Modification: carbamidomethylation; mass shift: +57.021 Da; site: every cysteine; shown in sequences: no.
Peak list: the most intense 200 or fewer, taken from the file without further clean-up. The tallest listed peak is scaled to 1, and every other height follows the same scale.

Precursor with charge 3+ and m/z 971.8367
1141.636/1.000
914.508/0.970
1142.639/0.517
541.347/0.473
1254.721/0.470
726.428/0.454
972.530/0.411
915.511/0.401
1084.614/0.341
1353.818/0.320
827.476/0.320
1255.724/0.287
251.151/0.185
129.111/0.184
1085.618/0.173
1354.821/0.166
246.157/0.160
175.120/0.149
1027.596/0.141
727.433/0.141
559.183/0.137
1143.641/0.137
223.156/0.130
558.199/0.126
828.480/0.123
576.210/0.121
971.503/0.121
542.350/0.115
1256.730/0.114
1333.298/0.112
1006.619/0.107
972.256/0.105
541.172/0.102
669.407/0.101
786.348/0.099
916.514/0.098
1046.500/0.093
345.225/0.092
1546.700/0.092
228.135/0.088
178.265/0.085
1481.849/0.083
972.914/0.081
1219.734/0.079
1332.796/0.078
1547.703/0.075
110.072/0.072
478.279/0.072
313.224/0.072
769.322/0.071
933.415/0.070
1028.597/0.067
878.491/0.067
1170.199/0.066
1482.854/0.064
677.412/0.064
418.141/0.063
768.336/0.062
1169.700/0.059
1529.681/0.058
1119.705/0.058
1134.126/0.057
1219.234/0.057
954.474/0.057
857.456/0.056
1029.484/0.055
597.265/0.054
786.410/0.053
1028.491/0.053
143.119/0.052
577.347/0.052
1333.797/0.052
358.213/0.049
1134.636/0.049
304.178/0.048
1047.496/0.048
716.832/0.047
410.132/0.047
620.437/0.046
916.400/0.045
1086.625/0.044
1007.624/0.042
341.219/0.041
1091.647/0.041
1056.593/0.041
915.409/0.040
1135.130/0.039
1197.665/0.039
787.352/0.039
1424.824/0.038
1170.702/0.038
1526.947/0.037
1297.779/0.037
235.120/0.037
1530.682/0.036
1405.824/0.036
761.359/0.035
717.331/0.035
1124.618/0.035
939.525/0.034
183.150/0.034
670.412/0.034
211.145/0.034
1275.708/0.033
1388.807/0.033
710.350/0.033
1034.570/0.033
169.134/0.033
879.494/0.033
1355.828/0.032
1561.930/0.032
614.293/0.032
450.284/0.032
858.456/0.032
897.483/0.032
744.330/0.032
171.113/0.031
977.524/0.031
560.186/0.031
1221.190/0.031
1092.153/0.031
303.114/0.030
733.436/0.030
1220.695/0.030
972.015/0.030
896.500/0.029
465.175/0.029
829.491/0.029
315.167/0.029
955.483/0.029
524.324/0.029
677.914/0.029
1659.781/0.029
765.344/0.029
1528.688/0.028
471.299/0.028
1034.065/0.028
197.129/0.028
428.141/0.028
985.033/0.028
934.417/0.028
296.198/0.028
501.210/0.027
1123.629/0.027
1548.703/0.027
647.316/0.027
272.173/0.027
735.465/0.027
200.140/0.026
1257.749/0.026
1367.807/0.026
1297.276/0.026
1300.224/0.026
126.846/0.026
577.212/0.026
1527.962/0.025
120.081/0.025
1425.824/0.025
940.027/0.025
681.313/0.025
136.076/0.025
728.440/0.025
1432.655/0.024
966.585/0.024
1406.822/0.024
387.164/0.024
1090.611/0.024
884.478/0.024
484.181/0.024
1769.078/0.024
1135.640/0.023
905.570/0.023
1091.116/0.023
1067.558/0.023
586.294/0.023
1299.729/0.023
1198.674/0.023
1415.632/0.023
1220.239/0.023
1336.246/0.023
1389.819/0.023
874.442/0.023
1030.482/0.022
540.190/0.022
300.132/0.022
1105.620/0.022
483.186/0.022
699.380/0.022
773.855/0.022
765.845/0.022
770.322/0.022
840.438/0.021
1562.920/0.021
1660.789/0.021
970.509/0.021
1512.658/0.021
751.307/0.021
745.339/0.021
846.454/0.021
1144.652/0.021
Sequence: MGNDGTPIFLSNNAGGILGGISTGQPVVAR
Estimated probability: 99%
Modified residues: none
Mass error: +2.3 ppm
Intensity explained: 62%
Cleavages seen: 21 of 29
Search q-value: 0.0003
Protein match: Chorismate synthase (aroC, Q2KBP0)
Residues: 270-299
Taxon: Rhizobium etli
Neutral mass: 2912.488 Da
Assignments: 175.120 [y1] | 246.157 [y2] | 345.225 [y3] | 541.347 [y5] | 669.407 [y6] | 726.428 [y7] | 827.476 [y8] | 914.508 [y9] | 1027.596 [y10] | 1084.614 [y11] | 1141.636 [y12] | 1254.721 [y13] | 1367.807 [y14] | 1424.824 [y15] | 1481.849 [y16] | 303.114 [b3] | 418.141 [b4] | 576.210 [b6] | 786.348 [b8] | 933.415 [b9] | 1046.500 [b10] | 1432.655 [b14] | 1546.700 [b16] | 1659.781 [b17] | 524.324 [y5-NH3] | 896.500 [y9-H2O] | 897.483 [y9-NH3] | 1123.629 [y12-H2O] | 1124.618 [y12-NH3] | 558.199 [b6-H2O] | 559.183 [b6-NH3] | 768.336 [b8-H2O] | 769.322 [b8-NH3] | 915.409 [b9-H2O] | 1028.491 [b10-H2O] | 1029.484 [b10-NH3] | 1415.632 [b14-NH3] | 1528.688 [b16-H2O] | 1529.681 [b16-NH3] | 143.119 [internal-GI-CO] | 169.134 [internal-PV-CO] | 171.113 [internal-GI] | 183.150 [internal-PI-CO] | 197.129 [internal-PV] | 211.145 [internal-PI] | 228.135 [internal-GGI] | 296.198 [internal-PVV] | 300.132 [internal-NNA] | 315.167 [internal-LSN] | 341.219 [internal-GGIL] | 358.213 [internal-PIF] | 387.164 [internal-SNNA] | 471.299 [internal-PIFL] | 120.081 [imm(F)] | 542.350 [y5 13C] | 560.186 [b6-NH3 13C] | 577.212 [b6 13C] | 670.412 [y6 13C] | 727.433 [y7 13C] | 728.440 [y7 13C2] | 770.322 [b8-NH3 13C] | 787.352 [b8 13C] | 828.480 [y8 13C] | 829.491 [y8 13C2] | 915.511 [y9 13C] | 916.514 [y9 13C2] | 934.417 [b9 13C] | 1028.597 [y10 13C] | 1030.482 [b10-NH3 13C] | 1047.496 [b10 13C] | 1085.618 [y11 13C] | 1086.625 [y11 13C2] | 1142.639 [y12 13C] | 1143.641 [y12 13C2] | 1144.652 [y12 13C3] | 1255.724 [y13 13C] | 1256.730 [y13 13C2] | 1425.824 [y15 13C] | 1482.854 [y16 13C] | 1530.682 [b16-NH3 13C] | 1547.703 [b16 13C] | 1548.703 [b16 13C2] | 1660.789 [b17 13C]

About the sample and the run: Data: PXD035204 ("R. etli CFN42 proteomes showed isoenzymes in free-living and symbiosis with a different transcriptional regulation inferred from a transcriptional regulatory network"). The material is from Rhizobium etli CFN 42. Experimental condition: strain: CFN42; material: free-living cells; setting: free-living culture; time: 6 h growth; medium: minimal medium with ammonium chloride and succinate. The proteins underwent trypsin digestion. Tandem mass spectra were obtained on LTQ by means of HCD fragmentation.